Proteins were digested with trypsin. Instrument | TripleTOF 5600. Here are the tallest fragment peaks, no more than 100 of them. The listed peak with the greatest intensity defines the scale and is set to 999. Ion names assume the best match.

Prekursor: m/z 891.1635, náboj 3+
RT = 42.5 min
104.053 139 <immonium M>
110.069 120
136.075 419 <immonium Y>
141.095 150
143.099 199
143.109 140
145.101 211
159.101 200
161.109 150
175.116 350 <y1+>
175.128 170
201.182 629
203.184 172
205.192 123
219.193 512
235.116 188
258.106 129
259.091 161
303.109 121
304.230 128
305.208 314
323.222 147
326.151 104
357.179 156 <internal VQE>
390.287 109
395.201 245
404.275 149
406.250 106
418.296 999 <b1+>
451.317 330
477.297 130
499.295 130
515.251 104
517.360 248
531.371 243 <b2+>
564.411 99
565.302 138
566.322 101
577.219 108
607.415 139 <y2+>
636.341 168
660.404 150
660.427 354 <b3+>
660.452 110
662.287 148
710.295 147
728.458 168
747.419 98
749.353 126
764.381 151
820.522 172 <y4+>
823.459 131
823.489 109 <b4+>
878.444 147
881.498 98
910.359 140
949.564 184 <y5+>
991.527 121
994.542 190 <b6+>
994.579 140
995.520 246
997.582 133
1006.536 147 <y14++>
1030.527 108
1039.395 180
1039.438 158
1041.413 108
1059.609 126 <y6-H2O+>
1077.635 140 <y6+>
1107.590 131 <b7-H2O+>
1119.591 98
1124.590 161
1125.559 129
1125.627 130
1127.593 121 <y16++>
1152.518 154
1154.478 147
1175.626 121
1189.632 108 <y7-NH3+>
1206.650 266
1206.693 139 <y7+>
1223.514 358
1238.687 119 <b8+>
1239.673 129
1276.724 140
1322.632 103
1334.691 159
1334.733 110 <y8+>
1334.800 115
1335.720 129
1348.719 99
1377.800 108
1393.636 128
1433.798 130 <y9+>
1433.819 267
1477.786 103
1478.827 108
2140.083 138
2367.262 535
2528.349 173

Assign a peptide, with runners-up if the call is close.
{"(+304.21)-LLEYGNMLVQEQENVK(+304.21)R": 0.99}

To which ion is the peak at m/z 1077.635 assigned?
Peak at m/z 1077.635, assigned y6+: the last 6 residues (QENVKR), charge 1+.